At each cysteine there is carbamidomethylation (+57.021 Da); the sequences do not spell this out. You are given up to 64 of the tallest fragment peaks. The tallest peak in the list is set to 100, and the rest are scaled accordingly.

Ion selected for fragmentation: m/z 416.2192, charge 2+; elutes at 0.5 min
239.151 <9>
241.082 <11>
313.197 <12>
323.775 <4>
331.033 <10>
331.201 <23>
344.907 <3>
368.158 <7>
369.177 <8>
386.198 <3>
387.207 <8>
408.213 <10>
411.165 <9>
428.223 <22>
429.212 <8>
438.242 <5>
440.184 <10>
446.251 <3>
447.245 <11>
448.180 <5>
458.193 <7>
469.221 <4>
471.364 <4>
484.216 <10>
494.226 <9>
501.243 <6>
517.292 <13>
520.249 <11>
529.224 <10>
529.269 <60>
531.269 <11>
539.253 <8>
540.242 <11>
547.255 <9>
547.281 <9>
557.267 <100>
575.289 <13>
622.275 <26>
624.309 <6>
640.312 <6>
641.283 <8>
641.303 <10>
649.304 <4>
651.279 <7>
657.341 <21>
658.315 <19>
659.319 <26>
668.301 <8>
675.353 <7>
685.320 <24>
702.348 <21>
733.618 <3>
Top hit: GVRDEQK [95%]
Mods: none
Molecular formula: C33H58N12O13
Theoretical neutral mass: 830.4246 Da
Error: -0.9 ppm
Matched intensity: 40%
Bonds covered: 4 of 6
Source protein: TetR family transcriptional regulator (CCNA_00770, A0A0H3C5I9)
Residues: 2-8
Species: Caulobacter vibrioides
Precursor neutral mass: 830.424 Da
Peaks accounted for: [(557.267, "b5"), (529.269, "a5"), (685.320, "b6"), (428.223, "b4"), (658.315, "y5-NH3"), (313.197, "b3"), (540.242, "b5-NH3"), (668.301, "b6-NH3"), (539.253, "b5-H2O"), (386.198, "y3-H2O")]

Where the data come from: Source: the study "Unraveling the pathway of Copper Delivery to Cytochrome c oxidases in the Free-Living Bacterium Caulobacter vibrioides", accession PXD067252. Sample source (organism): Caulobacter vibrioides NA1000. Sample details: strain: NA1000; material: whole cells. The enzyme used for digestion was trypsin. Mass spectrometer used: timsTOF Pro.